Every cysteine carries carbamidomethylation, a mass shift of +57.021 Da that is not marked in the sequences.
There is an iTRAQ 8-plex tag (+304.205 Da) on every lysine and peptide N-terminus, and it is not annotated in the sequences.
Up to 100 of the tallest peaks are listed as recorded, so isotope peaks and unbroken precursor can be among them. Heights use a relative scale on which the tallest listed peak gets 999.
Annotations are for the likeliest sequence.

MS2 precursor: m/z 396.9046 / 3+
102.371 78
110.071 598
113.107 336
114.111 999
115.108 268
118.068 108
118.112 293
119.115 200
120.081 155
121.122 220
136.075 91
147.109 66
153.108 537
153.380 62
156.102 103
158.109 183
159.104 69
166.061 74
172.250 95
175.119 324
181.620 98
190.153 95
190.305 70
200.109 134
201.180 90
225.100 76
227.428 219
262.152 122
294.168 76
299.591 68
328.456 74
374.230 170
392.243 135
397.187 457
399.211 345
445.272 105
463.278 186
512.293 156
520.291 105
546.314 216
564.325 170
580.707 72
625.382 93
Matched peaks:
mz,ion
175.119,y1
262.152,y2
399.211,y3
200.109,y3++
512.293,y4
625.382,y5
392.243,b1
463.278,b2
564.325,b3
445.272,b2-H2O
546.314,b3-H2O
225.100,internal HS
110.071,Imm-H
113.107,reporter ion
114.111,reporter ion
115.108,reporter ion
118.112,reporter ion
119.115,reporter ion
121.122,reporter ion
Ranking:
- SATLIHSR, 0.99
Modifications: only the fixed ones
Molecular formula: C44[13C]7H89N16[15N]O15
Calculated mass: 1187.6929 Da
Precursor error: -0.8 ppm
Bond coverage: 7 of 7
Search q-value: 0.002
Neutral mass: 1187.692 Da
Order not fixed by the main ion series: none

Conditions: The analysed material came from Capra hircus. The sample: strain: Anhui white goat; material: ovary; itraq mix: prepubertal and pubertal ovaries. Protease for the digest: trypsin. The instrument was Q Exactive HF.